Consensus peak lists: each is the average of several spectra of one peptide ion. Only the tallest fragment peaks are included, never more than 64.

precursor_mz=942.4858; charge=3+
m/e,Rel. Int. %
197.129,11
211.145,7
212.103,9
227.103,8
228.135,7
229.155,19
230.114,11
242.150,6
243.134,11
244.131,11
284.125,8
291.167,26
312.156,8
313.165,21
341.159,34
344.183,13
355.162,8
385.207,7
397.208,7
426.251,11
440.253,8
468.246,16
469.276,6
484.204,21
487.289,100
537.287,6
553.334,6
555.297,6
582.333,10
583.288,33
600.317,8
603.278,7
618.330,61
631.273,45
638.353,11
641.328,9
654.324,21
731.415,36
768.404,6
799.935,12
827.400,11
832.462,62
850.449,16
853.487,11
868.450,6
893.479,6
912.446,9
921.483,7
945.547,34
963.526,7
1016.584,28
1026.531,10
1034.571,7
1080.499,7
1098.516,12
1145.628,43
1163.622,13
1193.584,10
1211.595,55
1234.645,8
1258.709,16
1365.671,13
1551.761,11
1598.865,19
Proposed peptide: GEPAEFPVN(deam)GVIPGW(ox)IEALTLMPVGSK [90%]; or GEPAEFPVN(deam)GVIP(ox)GWIEALTLMPVGSK [5%]
The fragments leave the site open.
Modified residues: deamidation on N9 and oxidation on W15
Formula: C130H201N29O39S
Intensity explained: 65%
Backbone bonds with an ion: 17 of 26
Source protein: FKBP-type 22 kDa peptidyl-prolyl cis-trans isomerase (fklB, P0A9L3)
Residues whose order the peaks leave open: G1-P3, P7-V8, N9-V11, P13-G14, P23-V24, G25-K27
Explained peaks (top candidate):
y3: 291.167
y5: 487.289
y6: 618.330
y7: 731.415
y8: 832.462
y9: 945.547
y10: 1016.584
y11: 1145.628
y12: 1258.709
b3: 284.125
b4: 355.162
b5: 484.204
b6: 631.273
b8: 827.400
b11: 1098.516
b12: 1211.595
b14: 1365.671
y5-H2O: 469.276
y6-H2O: 600.317
b11-H2O: 1080.499
b12-H2O: 1193.584
a6: 603.278
internal-PV: 197.129
internal-IP: 211.145
internal-EP: 227.103
internal-IE: 243.134
internal-VGS: 244.131
internal-PVN(deam): 312.156
internal-N(deam)GVI: 385.207
internal-PVN(deam)GV: 468.246
internal-PAEFPV: 641.328

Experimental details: The sample is from Escherichia coli. The data were collected using HCD fragmentation.